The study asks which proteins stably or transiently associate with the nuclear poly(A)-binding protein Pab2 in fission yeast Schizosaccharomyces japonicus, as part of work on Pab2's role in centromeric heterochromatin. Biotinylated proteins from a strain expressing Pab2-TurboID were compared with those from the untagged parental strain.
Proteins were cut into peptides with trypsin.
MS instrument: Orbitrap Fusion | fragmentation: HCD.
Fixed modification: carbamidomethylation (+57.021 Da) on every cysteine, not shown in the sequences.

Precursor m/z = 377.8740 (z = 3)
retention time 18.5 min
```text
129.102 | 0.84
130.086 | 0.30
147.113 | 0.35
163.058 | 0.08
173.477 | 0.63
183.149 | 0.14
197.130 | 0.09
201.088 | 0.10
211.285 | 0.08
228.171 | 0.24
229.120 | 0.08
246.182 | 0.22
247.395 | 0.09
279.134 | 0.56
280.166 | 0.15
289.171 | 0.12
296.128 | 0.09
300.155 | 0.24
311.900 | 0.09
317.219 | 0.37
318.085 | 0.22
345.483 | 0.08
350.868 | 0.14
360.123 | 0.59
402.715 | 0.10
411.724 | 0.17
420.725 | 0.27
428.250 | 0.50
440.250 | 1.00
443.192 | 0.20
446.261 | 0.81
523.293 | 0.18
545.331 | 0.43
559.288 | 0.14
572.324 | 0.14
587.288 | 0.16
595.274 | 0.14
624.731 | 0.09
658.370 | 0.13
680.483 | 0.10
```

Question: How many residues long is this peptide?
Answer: Its length is 10 residues.

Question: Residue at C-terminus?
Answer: Lysine (K).

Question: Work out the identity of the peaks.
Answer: 147.113: y1, 246.182: y2, 317.219: y3, 446.261: y4, 545.331: y5, 228.171: b2, 440.250: b4, 587.288: b5, 129.102: y1-H2O, 130.086: y1-NH3, 428.250: y4-H2O, 559.288: a5, 197.130: int VP, 201.088: int EA, 229.120: int VE, 300.155: int VEA, 360.123: int PDM[+15.9949]

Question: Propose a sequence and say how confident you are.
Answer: KVPDM[+15.9949]VEAVK, 99%

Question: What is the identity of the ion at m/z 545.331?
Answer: Ion y5 is the peak at m/z 545.331: the last 5 residues (VEAVK), charge 1+.

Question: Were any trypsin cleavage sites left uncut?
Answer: 1: after K1.

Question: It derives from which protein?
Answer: alcohol dehydrogenase (SJAG_01414, B6K422), residues 226 to 235.